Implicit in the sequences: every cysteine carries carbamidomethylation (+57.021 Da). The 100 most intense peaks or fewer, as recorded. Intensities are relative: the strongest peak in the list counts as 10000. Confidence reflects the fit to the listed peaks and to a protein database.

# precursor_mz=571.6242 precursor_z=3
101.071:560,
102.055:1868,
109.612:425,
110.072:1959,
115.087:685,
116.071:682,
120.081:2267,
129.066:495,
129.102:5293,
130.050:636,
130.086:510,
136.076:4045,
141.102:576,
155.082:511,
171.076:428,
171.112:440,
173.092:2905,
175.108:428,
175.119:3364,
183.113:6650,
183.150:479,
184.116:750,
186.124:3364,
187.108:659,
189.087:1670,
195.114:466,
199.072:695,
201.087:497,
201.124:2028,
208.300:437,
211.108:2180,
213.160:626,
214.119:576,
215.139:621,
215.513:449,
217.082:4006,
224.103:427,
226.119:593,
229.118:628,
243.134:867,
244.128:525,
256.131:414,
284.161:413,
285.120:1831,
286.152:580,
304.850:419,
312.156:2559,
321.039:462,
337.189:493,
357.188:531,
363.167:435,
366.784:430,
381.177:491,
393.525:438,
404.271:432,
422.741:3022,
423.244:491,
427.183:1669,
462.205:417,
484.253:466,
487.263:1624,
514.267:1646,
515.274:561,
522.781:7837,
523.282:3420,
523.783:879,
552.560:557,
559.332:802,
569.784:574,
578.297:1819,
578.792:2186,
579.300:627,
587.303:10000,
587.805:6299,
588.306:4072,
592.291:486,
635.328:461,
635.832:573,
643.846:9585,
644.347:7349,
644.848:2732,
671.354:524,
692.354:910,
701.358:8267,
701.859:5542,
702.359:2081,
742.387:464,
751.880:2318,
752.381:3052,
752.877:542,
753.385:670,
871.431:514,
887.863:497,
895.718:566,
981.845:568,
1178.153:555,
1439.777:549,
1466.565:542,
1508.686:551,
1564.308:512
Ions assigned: 175.12 = y_1 +R, 559.33 = y_4 +QKQ, 422.74 = y_6^2 +RE, 487.26 = y_7^2 +E, 522.78 = y_8^2 +A, 587.30 = y_9^2 +E, 643.85 = y_10^2 +L, 701.36 = y_11^2 +D, 751.88 = y_12^2 +T, 211.11 = b_2 +[Gln->pyro-Glu]-QV, 312.16 = b_3 +T, 427.18 = b_4 +D, 286.15 = y_2-NH3, 671.35 = y_5-NH3, 514.27 = y_8-NH3^2, 578.30 = y_9-H2O^2, 578.79 = y_9-NH3^2, 635.33 = y_10-NH3^2, 692.35 = y_11-H2O^2, 183.11 = a_2, 284.16 = a_3, 173.09 = internal EA-CO, 189.09 = internal TD-CO, 199.07 = internal TD-H2O, 201.09 = internal EA, 201.12 = internal VT, 215.14 = internal LE-CO, 217.08 = internal TD, 229.12 = internal DL, 243.13 = internal LE, 357.19 = internal AER, 101.07 = immonium Q, 102.06 = immonium E, 184.12 = a_2 13C, 423.24 = y_6^2 13C, 523.28 = y_8^2 13C, 523.78 = y_8^2 13C2, 587.81 = y_9^2 13C, 588.31 = y_9^2 13C2, 635.83 = y_10-NH3^2 13C, 644.35 = y_10^2 13C, 644.85 = y_10^2 13C2, 701.86 = y_11^2 13C, 702.36 = y_11^2 13C2, 752.38 = y_12^2 13C, 752.88 = y_12^2 13C2, 753.39 = y_12^2 13C3
Call: [Gln->pyro-Glu]-QVTDLEAEREQKQR (prob. 99%)
Mods: cyclisation to pyroglutamate on the N-terminus
Formula: C70H117N23O27
Calculated monoisotopic mass: 1711.8489 Da
Precursor error: +1.1 ppm
Cleavages seen: 9 of 13
From protein: TNFAIP3-interacting protein 1 (TNIP1, Q15025)

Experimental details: The material is from Homo sapiens. Experimental condition: strain: EBV-transformed B-lymphoblastoid cell line; material: cells; medium: RPMI with 10% fetal calf serum; extract: HLA-DQ bound peptides, anti-DQ affinity purification and acid elution; method: nano-LC C18, Q Exactive data-dependent acquisition, positive mode. The fragments were produced by HCD.